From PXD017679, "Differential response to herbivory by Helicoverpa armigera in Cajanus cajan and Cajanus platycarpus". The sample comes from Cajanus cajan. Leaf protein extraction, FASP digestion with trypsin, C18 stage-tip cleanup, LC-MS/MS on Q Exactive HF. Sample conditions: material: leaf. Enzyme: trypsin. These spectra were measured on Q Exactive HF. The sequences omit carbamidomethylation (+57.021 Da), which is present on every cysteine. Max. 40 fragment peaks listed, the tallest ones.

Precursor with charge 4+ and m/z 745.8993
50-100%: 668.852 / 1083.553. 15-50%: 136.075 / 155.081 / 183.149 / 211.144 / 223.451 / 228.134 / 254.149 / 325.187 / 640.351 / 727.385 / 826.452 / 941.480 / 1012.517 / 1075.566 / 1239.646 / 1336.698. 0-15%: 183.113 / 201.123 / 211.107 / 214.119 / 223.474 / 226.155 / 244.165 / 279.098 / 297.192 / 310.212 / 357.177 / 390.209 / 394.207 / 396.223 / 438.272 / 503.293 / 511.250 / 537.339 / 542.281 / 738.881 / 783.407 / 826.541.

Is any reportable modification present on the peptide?
Nope.

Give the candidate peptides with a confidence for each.
LNPLVSSLSLYDIAGTPGVAADVSHINTR
Match confidence: high

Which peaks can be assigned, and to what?
| m/z | ion |
|---|---|
| 136.075 | Imm-Y |
| 155.081 | int. PG |
| 183.113 | int. SL-H2O |
| 183.149 | int. PL-CO |
| 201.123 | int. SL |
| 211.107 | b2-NH3 |
| 211.144 | int. PL |
| 228.134 | b2 |
| 254.149 | int. PGV |
| 279.098 | int. YD |
| 297.192 | a3 |
| 310.212 | int. PLV |
| 325.187 | b3 |
| 357.177 | int. DIAG |
| 390.209 | y3 |
| 396.223 | int. PGVAA |
| 438.272 | b4 |
| 503.293 | y4 |
| 511.250 | int. PGVAAD |
| 537.339 | b5 |
| 542.281 | y10++ |
| 640.351 | y5 |
| 668.852 | y13++ |
| 727.385 | y6 |
| 738.881 | y15-H2O++ |
| 783.407 | y16++ |
| 826.452 | y7 |
| 941.480 | y8 |
| 1012.517 | y9 |
| 1083.553 | y10 |
| 1239.646 | y12 |
| 1336.698 | y13 |

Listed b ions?
b2, b3, b4 and b5.

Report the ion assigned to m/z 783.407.
The identity of the m/z 783.407 peak is y16++: the last 16 residues (AGTPGVAADVSHINTR), charge 2+.

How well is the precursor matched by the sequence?
Calculated m/z: 745.8989; error: +0.5 ppm.

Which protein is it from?
Malate dehydrogenase (KK1_014685, A0A151SWU6), residues 55 to 83.